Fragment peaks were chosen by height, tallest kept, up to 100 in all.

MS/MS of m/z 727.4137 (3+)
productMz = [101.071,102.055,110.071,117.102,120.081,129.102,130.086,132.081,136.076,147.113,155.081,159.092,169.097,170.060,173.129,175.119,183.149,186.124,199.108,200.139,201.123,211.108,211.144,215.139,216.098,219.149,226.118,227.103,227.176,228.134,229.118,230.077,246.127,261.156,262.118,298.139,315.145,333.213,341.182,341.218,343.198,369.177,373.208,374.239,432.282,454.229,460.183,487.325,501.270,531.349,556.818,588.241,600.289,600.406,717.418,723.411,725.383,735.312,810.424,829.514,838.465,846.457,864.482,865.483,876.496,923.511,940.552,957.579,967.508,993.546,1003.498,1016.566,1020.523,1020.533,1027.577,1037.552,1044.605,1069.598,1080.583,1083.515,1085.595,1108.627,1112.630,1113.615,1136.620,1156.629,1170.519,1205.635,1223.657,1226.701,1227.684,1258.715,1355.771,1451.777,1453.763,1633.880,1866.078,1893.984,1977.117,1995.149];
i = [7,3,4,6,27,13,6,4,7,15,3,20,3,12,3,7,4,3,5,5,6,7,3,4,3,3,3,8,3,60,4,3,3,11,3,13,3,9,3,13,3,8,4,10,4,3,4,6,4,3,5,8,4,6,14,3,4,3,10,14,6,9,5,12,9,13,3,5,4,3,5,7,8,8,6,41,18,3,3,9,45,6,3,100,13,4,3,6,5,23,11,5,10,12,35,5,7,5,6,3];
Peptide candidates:
1. WQERPLLNVSQTQLLLNK - confident
Modified residues: none | Elemental formula: C98H162N28O28 | Calculated mass: 2179.2113 Da | Error: +3.6 ppm | Share of listed intensity explained: 30% | Bonds covered: 13 of 17 | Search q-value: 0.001 | Measured neutral mass: 2179.219 Da | Termini: one end was not made by the enzyme | Residues the ladder does not order: W1-Q2, E3-R4, P5-L6, T12-Q13
Peak annotations: 147.113 y1; 261.156 y2; 374.239 y3; 487.325 y4; 600.406 y5; 829.514 y7; 957.579 y8; 1044.605 y9; 1866.078 y16; 315.145 b2; 600.289 b4; 810.424 b6; 923.511 b7; 1037.552 b8; 1136.620 b9; 1223.657 b10; 129.102 y1-H2O; 130.086 y1-NH3; 940.552 y8-NH3; 1027.577 y9-NH3; 1977.117 y17-NH3; 1020.523 b8-NH3; 1205.635 b10-H2O; 1108.627 a9; 341.218 int. LLN; 343.198 int. TQL; 101.071 immonium Q; 102.055 immonium E; 159.092 immonium W

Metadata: The sample originates from Nicotiana benthamiana. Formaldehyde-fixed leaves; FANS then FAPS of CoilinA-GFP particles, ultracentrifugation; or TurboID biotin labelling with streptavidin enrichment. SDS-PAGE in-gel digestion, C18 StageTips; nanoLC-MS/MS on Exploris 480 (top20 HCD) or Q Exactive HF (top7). Sample conditions: material: leaf nuclear fractions and isolated Cajal bodies; extract: fluorescence-activated sorted nuclei and particles, crosslink reversed; method: label-free, Orbitrap Exploris 480, top20 HCD; pooled peak list. Enzyme: trypsin. Fragment m/z values are singly charged equivalents where a charge could be assigned, and as recorded otherwise.